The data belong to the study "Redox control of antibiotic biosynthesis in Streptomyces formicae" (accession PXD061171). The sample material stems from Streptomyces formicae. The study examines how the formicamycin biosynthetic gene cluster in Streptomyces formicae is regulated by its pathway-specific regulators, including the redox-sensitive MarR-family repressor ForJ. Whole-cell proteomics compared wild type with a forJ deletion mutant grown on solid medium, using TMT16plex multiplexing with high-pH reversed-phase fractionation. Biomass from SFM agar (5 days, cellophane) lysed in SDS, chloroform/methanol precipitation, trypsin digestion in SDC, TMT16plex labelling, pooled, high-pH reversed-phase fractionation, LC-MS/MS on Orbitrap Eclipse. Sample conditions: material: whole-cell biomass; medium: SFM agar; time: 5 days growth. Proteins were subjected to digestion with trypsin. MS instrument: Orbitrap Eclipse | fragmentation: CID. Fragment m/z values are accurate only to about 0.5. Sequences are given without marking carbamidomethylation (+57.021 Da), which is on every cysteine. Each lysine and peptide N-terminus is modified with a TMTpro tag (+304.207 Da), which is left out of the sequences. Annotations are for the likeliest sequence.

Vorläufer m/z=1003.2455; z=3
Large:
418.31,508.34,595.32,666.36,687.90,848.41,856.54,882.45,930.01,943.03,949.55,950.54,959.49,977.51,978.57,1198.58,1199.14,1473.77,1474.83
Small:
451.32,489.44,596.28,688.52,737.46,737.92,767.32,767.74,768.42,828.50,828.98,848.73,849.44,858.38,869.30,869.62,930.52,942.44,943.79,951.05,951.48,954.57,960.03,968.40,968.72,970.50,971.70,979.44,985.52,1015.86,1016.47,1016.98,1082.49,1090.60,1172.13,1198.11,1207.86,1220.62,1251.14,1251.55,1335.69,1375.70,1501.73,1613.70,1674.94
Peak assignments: 418.31 [b1], 451.32 [y1], 489.44 [y7^2+], 508.34 [y2], 595.32 [y3], 596.28 [y3 iso1], 666.36 [y4], 687.90 [b10^2+], 737.46 [b11^2+], 767.32 [y5], 768.42 [y12^2+], 828.50 [b13-H2O^2+], 848.41 [b5], 949.55 [b6], 950.54 [b6 iso1], 959.49 [b15^2+ or y7-H2O], 977.51 [y7], 978.57 [y7 iso1], 1016.47 [b16^2+], 1090.60 [y8], 1198.11 [b20-H2O^2+], 1473.77 [b11], 1474.83 [b11 iso1]
Proposed sequence: LPGYLTPSQLVSLDELPLTASGK
Est. probability: 99%
Formula: C125[13C]14H229N27[15N]4O41
Precursor error: +0.3 ppm
Matched intensity: 53%
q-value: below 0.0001
Protein match: Siderophore biosynthesis non-ribosomal peptide synthetase modules, Bacillibactin synthetase component F (KY5_0303c, A0A291Q0R2)
Protein's organism: Streptomyces formicae